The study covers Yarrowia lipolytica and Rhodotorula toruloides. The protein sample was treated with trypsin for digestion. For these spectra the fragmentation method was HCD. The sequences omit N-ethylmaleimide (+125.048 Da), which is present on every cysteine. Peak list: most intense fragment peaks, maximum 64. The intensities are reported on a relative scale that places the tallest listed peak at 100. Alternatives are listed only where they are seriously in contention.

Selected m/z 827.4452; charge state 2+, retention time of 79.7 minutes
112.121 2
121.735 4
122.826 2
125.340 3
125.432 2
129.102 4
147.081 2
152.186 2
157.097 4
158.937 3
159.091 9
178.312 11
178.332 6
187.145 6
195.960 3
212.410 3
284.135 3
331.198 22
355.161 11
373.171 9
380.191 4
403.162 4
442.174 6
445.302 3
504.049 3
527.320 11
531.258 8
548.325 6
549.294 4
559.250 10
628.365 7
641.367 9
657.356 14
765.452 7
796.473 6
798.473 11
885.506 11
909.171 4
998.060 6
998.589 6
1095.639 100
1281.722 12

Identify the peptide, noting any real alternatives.
GVSEWPLSGLTPVPSK
Certainty: 0.99

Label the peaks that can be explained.
129.102: a(2); 157.097: b(2); 159.091: imm(W); 331.198: y(3); 355.161: b(4)-H2O; 373.171: b(4); 403.162: internal SEW; 527.320: y(5); 531.258: a(5); 548.325: y(11)++; 559.250: b(5); 628.365: y(6); 641.367: y(12)++; 798.473: y(8); 885.506: y(9); 998.589: y(10); 1095.639: y(11); 1281.722: y(12)

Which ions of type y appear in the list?
y3, y5, y6, y8, y9, y10, y11 and y12.

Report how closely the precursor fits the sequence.
The computed m/z is 827.4460; the error is therefore -0.9 ppm.